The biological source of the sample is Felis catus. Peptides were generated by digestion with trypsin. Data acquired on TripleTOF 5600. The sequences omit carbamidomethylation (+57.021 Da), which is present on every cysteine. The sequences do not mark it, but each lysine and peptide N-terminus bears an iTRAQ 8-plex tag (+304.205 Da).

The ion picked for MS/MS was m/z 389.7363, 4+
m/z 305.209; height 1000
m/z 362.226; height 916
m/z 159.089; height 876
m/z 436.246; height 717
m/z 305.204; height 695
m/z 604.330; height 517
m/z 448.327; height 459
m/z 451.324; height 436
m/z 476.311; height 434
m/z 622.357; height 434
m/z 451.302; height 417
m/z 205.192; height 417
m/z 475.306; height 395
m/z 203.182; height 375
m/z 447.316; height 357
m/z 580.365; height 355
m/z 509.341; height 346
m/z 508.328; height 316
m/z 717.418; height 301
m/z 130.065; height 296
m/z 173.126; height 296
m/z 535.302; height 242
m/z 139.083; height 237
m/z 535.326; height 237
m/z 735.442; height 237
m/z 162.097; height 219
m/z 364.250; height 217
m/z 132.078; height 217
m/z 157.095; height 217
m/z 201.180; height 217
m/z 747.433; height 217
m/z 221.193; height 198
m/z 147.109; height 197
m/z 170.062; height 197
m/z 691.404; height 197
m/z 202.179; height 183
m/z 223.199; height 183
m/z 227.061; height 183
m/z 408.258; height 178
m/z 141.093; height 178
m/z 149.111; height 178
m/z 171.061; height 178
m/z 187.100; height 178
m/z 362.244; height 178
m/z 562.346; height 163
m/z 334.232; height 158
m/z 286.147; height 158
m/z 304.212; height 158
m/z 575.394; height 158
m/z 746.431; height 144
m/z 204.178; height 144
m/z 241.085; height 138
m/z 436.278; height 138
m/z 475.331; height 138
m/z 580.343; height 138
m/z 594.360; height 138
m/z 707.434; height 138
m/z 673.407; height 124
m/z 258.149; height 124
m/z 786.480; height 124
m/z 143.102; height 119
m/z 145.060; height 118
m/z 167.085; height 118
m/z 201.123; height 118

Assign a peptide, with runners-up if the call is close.
MVSLLQEK 99%

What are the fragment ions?
| m/z | ion |
|---|---|
| 408.258 | a1 |
| 451.324 | y1 |
| 535.326 | b2 |
| 580.365 | y2 |
| 594.360 | a3 |
| 622.357 | b3 |
| 735.442 | b4 |

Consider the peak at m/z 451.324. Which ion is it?
m/z: 451.324 | Ion: y1 | Description: the last residue (K), charge 1+

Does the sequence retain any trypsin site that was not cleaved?
None present.